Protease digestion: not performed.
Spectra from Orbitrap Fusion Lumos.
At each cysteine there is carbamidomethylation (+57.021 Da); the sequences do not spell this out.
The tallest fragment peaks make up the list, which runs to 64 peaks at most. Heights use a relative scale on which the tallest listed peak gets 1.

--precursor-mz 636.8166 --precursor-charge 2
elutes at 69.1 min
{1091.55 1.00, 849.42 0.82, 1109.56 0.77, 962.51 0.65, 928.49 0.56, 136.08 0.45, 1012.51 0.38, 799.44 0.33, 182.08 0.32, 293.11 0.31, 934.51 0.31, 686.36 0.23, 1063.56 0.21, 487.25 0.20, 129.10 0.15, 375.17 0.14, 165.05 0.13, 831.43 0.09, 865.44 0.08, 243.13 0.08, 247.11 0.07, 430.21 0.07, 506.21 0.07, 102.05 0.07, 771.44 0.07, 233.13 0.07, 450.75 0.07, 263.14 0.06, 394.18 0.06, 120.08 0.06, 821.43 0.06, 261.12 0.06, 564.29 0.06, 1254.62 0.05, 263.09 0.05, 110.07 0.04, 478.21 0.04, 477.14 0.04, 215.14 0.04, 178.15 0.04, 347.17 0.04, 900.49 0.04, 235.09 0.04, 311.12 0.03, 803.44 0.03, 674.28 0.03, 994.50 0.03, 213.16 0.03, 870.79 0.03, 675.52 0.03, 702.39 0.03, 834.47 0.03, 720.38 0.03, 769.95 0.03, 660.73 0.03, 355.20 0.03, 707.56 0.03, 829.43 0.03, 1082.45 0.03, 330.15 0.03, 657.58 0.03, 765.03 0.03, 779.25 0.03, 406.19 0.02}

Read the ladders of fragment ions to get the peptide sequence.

Precursor: m/z 636.8166; charge: 2+; neutral mass: 1271.619 Da.

y series read C-terminus first; origin at water plus a proton (19.018):
y1 182.08: +163.06 = Y
y2 311.12: +129.04 = E
y 865.44: +554.32 = an open gap
y 1012.51: +147.07 = F
y 1109.56: +97.05 = P
Whole peptide (MH+) minus the last y ion: 163.07 = Y

The b ladder begins at 1.007 (a proton) and is read from the N-terminus:
b2 261.12: +260.11 = a gap that may be L/I + M(+15.99), or P + Y (this step gives no order)
b4 564.29: +303.17 = a gap that may be F + R (this step gives no order)
b 720.38: +156.09 = a gap that may be R, or G + V (this step gives no order)
b 849.42: +129.04 = E
b 962.51: +113.09 = L/I
b 1091.55: +129.04 = E
Last b ion to MH+ minus water: 163.07 = Y

The complement of y 865.44 lies 156.10 from b 564.29: R

So far the sequence reads YPFR<156.09>ELEY, with masses in place of the unread parts. L = Leu or Ile.

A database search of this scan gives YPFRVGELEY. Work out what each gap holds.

VG accounts for the 156.09 gap (calc. 156.090).
Total: 1271.619 Da calculated, 1271.619 Da from the precursor.

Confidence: 99%
Annotation:
imm E: 102.05
imm F: 120.08
imm Y: 136.08
y1: 182.08
internal-EL-CO: 215.14
a2: 233.13
internal-EL: 243.13
b2: 261.12
y2-H2O: 293.11
y2: 311.12
y3-H2O: 406.19
b4: 564.29
internal-PFRVGE: 686.36
b6: 720.38
a7: 821.43
b7: 849.42
y7: 865.44
a8: 934.51
b8: 962.51
y8-H2O: 994.50
y8: 1012.51
a9: 1063.56
b9: 1091.55
y9: 1109.56